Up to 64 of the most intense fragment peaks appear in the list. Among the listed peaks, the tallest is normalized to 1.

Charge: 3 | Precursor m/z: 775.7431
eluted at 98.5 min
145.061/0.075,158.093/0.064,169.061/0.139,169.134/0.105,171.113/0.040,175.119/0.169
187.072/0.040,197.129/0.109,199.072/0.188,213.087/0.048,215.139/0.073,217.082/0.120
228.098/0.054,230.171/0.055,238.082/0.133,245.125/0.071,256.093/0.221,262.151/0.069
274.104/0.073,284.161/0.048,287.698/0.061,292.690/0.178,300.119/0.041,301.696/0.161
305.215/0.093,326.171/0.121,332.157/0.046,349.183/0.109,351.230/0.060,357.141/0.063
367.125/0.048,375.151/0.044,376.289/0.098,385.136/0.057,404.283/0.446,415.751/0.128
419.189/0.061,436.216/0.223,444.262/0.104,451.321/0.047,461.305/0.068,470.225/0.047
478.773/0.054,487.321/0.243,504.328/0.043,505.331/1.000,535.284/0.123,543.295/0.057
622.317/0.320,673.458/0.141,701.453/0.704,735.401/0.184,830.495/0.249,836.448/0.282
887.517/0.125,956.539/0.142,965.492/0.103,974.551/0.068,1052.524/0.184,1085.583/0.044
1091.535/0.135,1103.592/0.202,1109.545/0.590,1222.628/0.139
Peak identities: y1 +R 175.119, y2 +S 262.151, y3 +S 349.183, y4 +S 436.216, y5 +V 535.284, y6 +S 622.317, y7 +L 735.401, y8 +T 836.448, y9 +E 965.492, y10 +S 1052.524, y11 +G 1109.545, y12 +I 1222.628, b1 +[TMTpro]-V 404.283, b2 +T 505.331, b4 +PV 701.453, b5 +E 830.495, b6 +G 887.517, b7 +S 974.551, b8 +E 1103.592, y1-NH3 158.093, y2-NH3 245.125, y3-NH3 332.157, y4-NH3 419.189, y11-H2O 1091.535, b2-H2O 487.321, b7-H2O 956.539, b8-H2O 1085.583, a1 376.289, a4 673.458, int(GS) 145.061, int(EG-H2O) 169.061, int(PV-CO) 169.134, int(IG) 171.113, int(EG) 187.072, int(PV) 197.129, int(SE-H2O) 199.072, int(TL) 215.139, int(SE) 217.082, int(EGS-H2O) 256.093, int(EGS) 274.104, int(PVE) 326.171, int(GSET) 375.151, int(PVEGS) 470.225, intact tag 305.215
Possible peptides:
1. [TMTpro]-VTPVEGSEIGSETLSVSSSR (99%)
Mods: a TMTpro tag on the N-terminus
Elemental formula: C91[13C]7H166N24[15N]2O38
Error: +1.8 ppm
Observed mass: 2324.207 Da
Stretches of unproven order: P3-V4

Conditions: The analysed material came from Rattus norvegicus. Conditions of this sample: material: whole brain. Proteins were subjected to digestion with trypsin. Instrument = Orbitrap Fusion; fragmentation = HCD.